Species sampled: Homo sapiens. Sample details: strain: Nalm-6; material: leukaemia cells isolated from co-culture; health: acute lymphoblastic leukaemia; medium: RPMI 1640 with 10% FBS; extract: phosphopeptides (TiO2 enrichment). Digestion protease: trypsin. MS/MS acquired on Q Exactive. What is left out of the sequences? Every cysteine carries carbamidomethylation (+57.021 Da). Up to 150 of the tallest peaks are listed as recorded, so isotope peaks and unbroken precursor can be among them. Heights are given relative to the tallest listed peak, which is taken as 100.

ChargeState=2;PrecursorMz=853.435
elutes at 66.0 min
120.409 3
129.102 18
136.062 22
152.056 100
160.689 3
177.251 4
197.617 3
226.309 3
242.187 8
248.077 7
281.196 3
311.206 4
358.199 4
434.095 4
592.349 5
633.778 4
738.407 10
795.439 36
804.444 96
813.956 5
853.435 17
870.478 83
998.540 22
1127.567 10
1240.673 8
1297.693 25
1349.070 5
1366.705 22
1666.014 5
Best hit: KLS(ph)GLEQPQGALQTR
Confidence: 0.90
Could also be: n/a
Modified residues: phosphorylation on S3 | Chemical formula: C69H121N22O26P | Monoisotopic mass: 1704.8560 Da | Backbone bonds with an ion: 6 of 14 | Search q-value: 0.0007 | Protein: WD repeat-containing protein 74 (WDR74, Q6RFH5) | Taxon: Homo sapiens | Order not shown by the fragments: K1-L2, P8-R15
Fragment assignments: y8 at 870.478, y9 at 998.540, y10 at 1127.567, y11 at 1240.673, y12 at 1297.693, b2 at 242.187, y13-98 at 1366.705, b3-98 at 311.206, b7-98 at 738.407, precursor-98^2 at 804.444, precursor^2 at 853.435